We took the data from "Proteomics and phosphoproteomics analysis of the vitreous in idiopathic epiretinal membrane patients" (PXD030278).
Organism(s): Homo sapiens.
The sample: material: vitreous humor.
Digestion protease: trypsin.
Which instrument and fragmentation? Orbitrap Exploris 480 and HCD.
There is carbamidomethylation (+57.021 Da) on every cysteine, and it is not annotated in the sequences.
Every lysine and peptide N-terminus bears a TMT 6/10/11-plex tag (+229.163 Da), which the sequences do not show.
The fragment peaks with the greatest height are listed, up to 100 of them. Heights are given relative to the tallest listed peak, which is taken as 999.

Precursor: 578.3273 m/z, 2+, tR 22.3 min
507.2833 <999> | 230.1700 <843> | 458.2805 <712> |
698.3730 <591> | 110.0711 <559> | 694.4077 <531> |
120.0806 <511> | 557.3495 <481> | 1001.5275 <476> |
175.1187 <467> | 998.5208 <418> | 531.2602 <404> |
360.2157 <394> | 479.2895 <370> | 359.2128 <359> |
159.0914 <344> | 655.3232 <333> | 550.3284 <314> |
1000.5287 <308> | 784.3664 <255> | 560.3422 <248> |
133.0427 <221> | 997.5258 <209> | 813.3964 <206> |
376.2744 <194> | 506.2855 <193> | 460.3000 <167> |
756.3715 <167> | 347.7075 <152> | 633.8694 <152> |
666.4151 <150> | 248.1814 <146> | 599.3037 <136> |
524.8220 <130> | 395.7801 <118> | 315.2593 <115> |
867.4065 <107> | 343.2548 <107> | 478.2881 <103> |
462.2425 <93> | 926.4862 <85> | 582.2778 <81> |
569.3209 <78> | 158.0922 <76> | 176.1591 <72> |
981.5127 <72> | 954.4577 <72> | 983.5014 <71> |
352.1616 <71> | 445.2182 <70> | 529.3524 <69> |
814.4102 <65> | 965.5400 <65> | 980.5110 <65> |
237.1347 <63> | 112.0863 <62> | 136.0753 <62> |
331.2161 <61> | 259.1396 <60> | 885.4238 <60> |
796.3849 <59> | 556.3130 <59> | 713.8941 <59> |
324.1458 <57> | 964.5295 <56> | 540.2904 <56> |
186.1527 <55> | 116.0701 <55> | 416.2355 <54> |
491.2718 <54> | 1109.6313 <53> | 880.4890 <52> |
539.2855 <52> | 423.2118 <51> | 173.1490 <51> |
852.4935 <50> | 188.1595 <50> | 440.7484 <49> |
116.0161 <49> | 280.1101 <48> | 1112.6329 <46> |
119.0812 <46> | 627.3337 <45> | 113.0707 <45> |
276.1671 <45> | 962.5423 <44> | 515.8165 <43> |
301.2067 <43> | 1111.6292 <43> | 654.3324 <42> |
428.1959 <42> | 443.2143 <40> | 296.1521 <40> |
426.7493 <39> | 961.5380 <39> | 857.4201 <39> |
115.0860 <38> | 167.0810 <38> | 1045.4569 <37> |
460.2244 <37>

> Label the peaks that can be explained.
- y1 +R, 175.1187
- y2 +T, 276.1671
- y3 +W, 462.2425
- y4 +H, 599.3037
- y5 +V, 698.3730
- y6 +D, 813.3964
- b1 +I, 343.2548
- b2 +D, 458.2805
- b3 +V, 557.3495
- b4 +H, 694.4077
- b4++, 347.7075
- b5 +W, 880.4890
- b5++, 440.7484
- b6++ +T, 491.2718
- y1-NH3, 158.0922
- y2-NH3, 259.1396
- y3-NH3, 445.2182
- y4-NH3, 582.2778
- a1, 315.2593
- a3, 529.3524
- a4, 666.4151
- a5, 852.4935
- parent-H2O++, 569.3209
- DVH internal, 352.1616
- VHW internal, 423.2118
- imm. H, 110.0711
- imm. R-NH3, 112.0863
- imm. W, 159.0914
- cleaved tag, 230.1700

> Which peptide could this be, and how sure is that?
{"IDVHWTR": "confident, 99%"}

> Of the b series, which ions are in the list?
b1, b2, b3, b4, b5 and b6.

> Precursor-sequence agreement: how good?
The error is +0.1 ppm relative to the theoretical m/z of 578.3272.

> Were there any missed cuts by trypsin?
None were missed.